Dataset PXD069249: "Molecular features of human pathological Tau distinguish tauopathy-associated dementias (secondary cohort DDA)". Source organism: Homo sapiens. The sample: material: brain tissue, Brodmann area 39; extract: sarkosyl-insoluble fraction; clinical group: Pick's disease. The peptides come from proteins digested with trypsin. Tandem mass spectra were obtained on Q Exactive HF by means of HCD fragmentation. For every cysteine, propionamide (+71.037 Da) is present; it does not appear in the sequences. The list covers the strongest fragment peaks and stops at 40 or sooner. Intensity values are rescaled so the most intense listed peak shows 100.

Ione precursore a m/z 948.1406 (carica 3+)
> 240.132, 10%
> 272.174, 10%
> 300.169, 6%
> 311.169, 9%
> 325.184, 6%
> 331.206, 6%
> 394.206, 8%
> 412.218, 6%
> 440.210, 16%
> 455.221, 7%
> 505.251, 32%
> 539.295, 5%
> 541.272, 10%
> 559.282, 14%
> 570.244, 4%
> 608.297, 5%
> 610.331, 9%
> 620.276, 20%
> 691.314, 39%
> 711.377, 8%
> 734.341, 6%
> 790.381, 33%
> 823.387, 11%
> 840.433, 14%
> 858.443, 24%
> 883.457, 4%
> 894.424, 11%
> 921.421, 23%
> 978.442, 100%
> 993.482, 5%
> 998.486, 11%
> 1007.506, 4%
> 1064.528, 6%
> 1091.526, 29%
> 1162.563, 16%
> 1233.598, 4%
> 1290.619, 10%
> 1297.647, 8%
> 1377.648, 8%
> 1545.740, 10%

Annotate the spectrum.
ion	m/z
int PAA	240.132
a2+	272.174
b2+	300.169
int PAAA	311.169
int PVQ	325.184
y3+	331.206
int PAAAT	412.218
int PVQD	440.210
int PASGAA	455.221
y4+	505.251
b5+	539.295
int PAAATF	559.282
y12-H2O++	608.297
b6+	610.331
y5+	620.276
y6+	691.314
b7+	711.377
y7+	790.381
b8-H2O+	840.433
b8+	858.443
y8+	921.421
y9+	978.442
y10+	1091.526
y11+	1162.563
y12+	1233.598
y13+	1290.619
b12+	1297.647
y14+	1377.648
y16+	1545.740

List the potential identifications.
- WLPAAATFPVQDPASGAALGMVADCGVR (0.99)

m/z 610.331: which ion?
The signal at m/z 610.331 is annotated b6+: the first 6 residues (WLPAAA), charge 1+.